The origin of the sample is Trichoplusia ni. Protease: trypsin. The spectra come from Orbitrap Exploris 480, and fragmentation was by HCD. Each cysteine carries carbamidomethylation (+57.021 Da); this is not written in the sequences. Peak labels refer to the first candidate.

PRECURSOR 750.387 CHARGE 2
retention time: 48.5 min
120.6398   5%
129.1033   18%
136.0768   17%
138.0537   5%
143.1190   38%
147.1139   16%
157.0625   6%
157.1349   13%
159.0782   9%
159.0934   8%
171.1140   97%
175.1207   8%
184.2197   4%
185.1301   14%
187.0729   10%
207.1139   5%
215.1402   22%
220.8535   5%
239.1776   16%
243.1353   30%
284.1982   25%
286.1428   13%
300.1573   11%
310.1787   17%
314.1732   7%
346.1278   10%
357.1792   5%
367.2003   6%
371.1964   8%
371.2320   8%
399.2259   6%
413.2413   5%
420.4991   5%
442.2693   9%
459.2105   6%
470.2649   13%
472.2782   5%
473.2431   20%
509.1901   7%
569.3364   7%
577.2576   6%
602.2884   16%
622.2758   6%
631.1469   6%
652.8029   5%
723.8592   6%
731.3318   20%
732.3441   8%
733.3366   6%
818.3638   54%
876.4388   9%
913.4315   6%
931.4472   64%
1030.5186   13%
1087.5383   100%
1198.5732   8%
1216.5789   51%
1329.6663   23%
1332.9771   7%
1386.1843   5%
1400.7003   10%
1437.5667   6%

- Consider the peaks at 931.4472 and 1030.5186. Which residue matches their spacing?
  The separation is 99.0714, consistent with valine (V) at residue mass 99.0684.

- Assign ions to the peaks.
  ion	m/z
y1-H2O	129.1033
immonium Y	136.0768
a2	143.1190
y1	147.1139
int AL-CO	157.1349
int EG-CO	159.0782
b2	171.1140
int AL	185.1301
int EG	187.0729
int LE-CO	215.1402
int LE	243.1353
b3	284.1982
int EGV	286.1428
int LEG	300.1573
y2	310.1787
int ALE	314.1732
int SEE	346.1278
int ALEG	371.1964
int LEGV	399.2259
b4	413.2413
a5	442.2693
int LSEE	459.2105
b5	470.2649
y3	473.2431
int SEEY	509.1901
b6	569.3364
y4	602.2884
y5	731.3318
y6	818.3638
y7-H2O	913.4315
y7	931.4472
y8	1030.5186
y9	1087.5383
y10-H2O	1198.5732
y10	1216.5789
y11	1329.6663
y12	1400.7003

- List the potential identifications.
  VALEGVLSEEYYK [99%]